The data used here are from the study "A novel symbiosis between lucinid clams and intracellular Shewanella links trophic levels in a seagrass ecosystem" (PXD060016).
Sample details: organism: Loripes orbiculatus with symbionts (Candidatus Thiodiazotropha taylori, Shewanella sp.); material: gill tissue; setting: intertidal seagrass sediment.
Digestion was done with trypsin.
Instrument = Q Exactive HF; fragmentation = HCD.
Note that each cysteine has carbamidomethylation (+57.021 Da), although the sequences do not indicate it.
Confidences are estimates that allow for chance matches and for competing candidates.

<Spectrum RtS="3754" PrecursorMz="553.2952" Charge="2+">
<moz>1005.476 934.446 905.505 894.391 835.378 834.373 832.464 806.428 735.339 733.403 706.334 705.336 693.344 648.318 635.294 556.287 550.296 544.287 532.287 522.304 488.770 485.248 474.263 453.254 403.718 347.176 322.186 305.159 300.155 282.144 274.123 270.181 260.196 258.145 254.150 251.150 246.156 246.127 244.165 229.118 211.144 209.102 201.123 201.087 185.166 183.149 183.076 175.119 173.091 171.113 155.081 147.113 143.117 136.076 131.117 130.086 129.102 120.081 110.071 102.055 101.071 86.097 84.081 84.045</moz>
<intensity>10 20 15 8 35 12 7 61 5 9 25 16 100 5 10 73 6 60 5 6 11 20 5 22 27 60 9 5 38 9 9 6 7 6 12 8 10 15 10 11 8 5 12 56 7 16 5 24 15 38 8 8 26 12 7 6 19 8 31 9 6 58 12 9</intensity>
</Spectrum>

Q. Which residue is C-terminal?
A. Residue: arginine (R).

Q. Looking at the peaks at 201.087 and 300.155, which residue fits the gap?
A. The separation is 99.068, consistent with valine (V) at residue mass 99.068.

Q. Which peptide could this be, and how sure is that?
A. EAVLHAYFR, 0.99

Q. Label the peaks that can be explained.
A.
| m/z | ion |
|---|---|
| 693.34 | y5 |
| 556.29 | y4 |
| 806.43 | y6 |
| 347.18 | y5++ |
| 544.29 | p-H2O++ |
| 86.10 | immonium L/I |
| 201.09 | b2 |
| 300.16 | b3 |
| 110.07 | immonium H |
| 403.72 | y6++ |
| 175.12 | y1 |
| 453.25 | y7++ |
| 485.25 | y3 |
| 173.09 | a2 |
| 905.51 | y7 |
| 136.08 | immonium Y |
| 488.77 | y8++ |
| 102.06 | a1 |
| 282.14 | b3-H2O |
| 84.05 | immonium E-H2O |
| 322.19 | y2 |
| 120.08 | immonium F |
| 251.15 | internal-LH |
| 550.30 | b5 |
| 522.30 | a5 |
| 532.29 | b5-H2O |
| 183.08 | b2-H2O |
| 209.10 | internal-HA |
| 305.16 | y2-NH3 |
Likely co-fragmented peptide: VAVEACVEAR (2+), giving b2 171.11, y2 246.16, b3 270.18, y4 474.26, y6 705.34, y7 834.37